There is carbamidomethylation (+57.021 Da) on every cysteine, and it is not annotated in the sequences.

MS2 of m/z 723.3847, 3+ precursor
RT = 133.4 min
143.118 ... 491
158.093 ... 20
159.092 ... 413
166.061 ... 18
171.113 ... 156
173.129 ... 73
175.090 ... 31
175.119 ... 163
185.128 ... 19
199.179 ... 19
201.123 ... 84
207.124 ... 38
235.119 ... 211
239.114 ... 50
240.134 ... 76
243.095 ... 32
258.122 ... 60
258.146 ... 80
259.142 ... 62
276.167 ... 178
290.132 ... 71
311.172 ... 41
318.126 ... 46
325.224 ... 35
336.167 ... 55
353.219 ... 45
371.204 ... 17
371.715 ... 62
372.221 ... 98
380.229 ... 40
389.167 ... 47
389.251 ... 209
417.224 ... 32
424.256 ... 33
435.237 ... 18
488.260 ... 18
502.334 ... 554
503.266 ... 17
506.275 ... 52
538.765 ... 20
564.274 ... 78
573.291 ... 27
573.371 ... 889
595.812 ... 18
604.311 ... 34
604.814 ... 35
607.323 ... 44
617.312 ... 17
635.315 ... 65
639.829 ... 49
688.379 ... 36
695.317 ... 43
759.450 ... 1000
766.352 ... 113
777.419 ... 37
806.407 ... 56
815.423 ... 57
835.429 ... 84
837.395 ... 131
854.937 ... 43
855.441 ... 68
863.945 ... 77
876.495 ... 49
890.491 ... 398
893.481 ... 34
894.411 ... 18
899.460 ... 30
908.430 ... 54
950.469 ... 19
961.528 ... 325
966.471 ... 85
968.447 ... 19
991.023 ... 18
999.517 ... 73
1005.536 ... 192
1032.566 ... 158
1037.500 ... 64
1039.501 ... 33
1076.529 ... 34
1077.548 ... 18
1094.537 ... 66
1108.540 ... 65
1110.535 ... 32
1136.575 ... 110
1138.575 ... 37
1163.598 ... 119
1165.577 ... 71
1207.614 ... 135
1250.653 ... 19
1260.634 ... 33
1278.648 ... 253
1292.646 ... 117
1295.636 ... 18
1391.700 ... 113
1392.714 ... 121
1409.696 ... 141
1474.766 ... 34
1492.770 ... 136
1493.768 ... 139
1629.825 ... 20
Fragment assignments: 175.119 -> y1 | 276.167 -> y2 | 389.251 -> y3 | 502.334 -> y4 | 573.371 -> y5 | 759.450 -> y6 | 380.229 -> y6^2 | 890.491 -> y7 | 961.528 -> y8 | 1032.566 -> y9 | 1163.598 -> y10 | 1292.646 -> y11 | 1492.770 -> y13 | 1629.825 -> y14 | 863.945 -> y15^2 | 899.460 -> y16^2 | 999.517 -> y18^2 | 171.113 -> b2 | 258.146 -> b3 | 777.419 -> b8 | 876.495 -> b9 | 1005.536 -> b10 | 1136.575 -> b11 | 1207.614 -> b12 | 604.311 -> b12^2 | 1278.648 -> b13 | 639.829 -> b13^2 | 1409.696 -> b14 | 158.093 -> y1-17 | 259.142 -> y2-17 | 372.221 -> y3-17 | 371.715 -> y6-17^2 | 1474.766 -> y13-18 | 806.407 -> y14-18^2 | 854.937 -> y15-18^2 | 240.134 -> b3-18 | 353.219 -> b4-18 | 424.256 -> b5-18 | 1260.634 -> b13-18 | 143.118 -> a2 | 1250.653 -> a13 | 173.129 -> internal LS-28 | 185.128 -> internal IA | 201.123 -> internal LS | 207.124 -> internal PH-28 | 235.119 -> internal PH | 239.114 -> internal HT | 258.122 -> internal WA | 290.132 -> internal MW-28 | 318.126 -> internal MW | 336.167 -> internal PHT | 371.204 -> internal WAI | 389.167 -> internal AMW | 435.237 -> internal PHTV | 564.274 -> internal PHTVE | 695.317 -> internal PHTVEM | 159.092 -> Imm-W | 604.814 -> b12^2 isotope | 855.441 -> y15-18^2 isotope | 1493.768 -> y13 isotope
Call: GLSIAPHTVEMAAMWAILTR (prob. 50%) / GISIAPHTVEMAAMWAILTR (prob. 50%)

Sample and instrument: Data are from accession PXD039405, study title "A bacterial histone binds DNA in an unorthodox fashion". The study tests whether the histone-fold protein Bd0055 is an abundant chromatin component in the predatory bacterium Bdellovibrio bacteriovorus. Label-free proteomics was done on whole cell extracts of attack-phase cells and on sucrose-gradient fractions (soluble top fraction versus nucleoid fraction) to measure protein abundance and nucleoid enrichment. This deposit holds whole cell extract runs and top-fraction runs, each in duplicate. Experimental condition: organism: Bdellovibrio bacteriovorus; material: cells; extract: whole cell extract; method: Q Exactive, HCD, 120 min gradient. Protease used: trypsin. Ions fragmented via HCD.